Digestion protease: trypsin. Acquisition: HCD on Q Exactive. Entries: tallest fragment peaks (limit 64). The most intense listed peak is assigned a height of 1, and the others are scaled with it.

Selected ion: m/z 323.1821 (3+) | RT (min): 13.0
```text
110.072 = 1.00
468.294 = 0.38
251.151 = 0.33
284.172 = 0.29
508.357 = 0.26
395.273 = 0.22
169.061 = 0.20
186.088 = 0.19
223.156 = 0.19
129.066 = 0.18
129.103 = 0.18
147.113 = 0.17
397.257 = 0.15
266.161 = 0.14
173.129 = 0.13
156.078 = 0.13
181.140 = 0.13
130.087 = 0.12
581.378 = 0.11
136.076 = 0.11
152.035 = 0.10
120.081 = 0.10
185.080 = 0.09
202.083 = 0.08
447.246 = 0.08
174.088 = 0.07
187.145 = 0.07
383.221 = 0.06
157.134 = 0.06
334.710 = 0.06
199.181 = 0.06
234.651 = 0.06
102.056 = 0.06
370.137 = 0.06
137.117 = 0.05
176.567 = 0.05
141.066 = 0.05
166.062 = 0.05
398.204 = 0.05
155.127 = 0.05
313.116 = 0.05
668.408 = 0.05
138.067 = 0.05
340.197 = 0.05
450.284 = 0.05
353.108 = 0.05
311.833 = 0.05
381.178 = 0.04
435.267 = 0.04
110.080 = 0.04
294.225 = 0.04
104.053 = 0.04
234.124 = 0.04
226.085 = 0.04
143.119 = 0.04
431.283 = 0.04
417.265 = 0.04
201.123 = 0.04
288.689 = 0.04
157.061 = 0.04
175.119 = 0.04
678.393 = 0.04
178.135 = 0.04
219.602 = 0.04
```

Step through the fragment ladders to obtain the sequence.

The uncharged mass of the precursor at m/z 323.1821 (3+) is 966.524 Da.

y ladder, starting at 19.018 for water plus a proton, read from the C-terminus:
y1 147.113: +128.095 = K
y2 284.172: +137.059 = H
y3 397.257: +113.085 = L/I
y4 468.294: +71.037 = A
y5 581.378: +113.084 = L/I
y6 668.408: +87.030 = S
Intact peptide (MH+) less the final y ion: 299.12 = an open gap

Reading, N- to C-terminus: [299.12 Da]SLALHK (unresolved stretches are given as masses). L is written for L/I.

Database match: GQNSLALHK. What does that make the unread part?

- GQN: calculated 299.123, observed 299.12
Total: 966.525 Da calculated, 966.524 Da from the precursor.

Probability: 99%
Ions assigned:
- y1+, 147.11
- y2+, 284.17
- y3+, 397.26
- y4+, 468.29
- y4++, 234.65
- y5+, 581.38
- y6+, 668.41
- y6++, 334.71
- b2+, 186.09
- y1-H2O+, 129.10
- y1-NH3+, 130.09
- y2-H2O+, 266.16
- y4-H2O+, 450.28
- y7-NH3++, 383.22
- y8-NH3++, 447.25
- b2-NH3+, 169.06
- b4-NH3+, 370.14
- internal SL-CO, 173.13
- internal NS-CO, 174.09
- internal SL, 201.12
- internal NS, 202.08
- internal LH-CO, 223.16
- internal LH, 251.15
- Imm-H, 110.07